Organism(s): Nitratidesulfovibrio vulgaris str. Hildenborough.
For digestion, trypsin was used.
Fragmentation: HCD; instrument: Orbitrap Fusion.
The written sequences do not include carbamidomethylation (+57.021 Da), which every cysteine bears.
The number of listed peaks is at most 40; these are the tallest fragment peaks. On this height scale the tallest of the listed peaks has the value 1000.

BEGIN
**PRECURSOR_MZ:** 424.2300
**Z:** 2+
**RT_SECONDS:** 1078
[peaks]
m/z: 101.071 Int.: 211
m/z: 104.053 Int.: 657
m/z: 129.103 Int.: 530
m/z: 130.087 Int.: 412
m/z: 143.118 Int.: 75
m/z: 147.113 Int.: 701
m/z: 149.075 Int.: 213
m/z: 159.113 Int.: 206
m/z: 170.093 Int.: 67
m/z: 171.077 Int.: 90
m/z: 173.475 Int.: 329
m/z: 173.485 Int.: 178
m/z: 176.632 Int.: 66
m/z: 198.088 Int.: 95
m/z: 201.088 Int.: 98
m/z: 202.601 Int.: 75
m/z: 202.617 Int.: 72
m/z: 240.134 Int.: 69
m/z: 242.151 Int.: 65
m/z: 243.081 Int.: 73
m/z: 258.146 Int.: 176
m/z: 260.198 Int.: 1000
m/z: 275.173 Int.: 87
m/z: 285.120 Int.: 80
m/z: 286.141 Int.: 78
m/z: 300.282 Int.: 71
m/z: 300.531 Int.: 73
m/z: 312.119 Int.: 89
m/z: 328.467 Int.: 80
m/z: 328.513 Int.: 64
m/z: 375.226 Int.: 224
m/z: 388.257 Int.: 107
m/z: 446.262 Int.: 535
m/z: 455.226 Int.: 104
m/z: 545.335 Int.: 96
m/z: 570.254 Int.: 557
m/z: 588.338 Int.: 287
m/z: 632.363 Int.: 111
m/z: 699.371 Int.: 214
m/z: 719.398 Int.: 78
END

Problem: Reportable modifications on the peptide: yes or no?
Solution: No, nothing to report.

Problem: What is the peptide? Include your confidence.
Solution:
1. QSSVADIK (99%)

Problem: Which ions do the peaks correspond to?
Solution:
260.198 → y2
147.113 → y1
570.254 → b6-H2O
446.262 → y4
129.103 → y1-H2O
130.087 → y1-NH3
375.226 → y3
101.071 → a1
258.146 → internal SVA
632.363 → y6
455.226 → b5-H2O
545.335 → y5
198.088 → b2-H2O
285.120 → b3-H2O
286.141 → internal VAD
719.398 → y7
240.134 → internal SVA-H2O

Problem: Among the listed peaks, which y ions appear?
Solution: y1, y2, y3, y4, y5, y6 and y7.

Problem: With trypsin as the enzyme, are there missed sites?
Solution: None.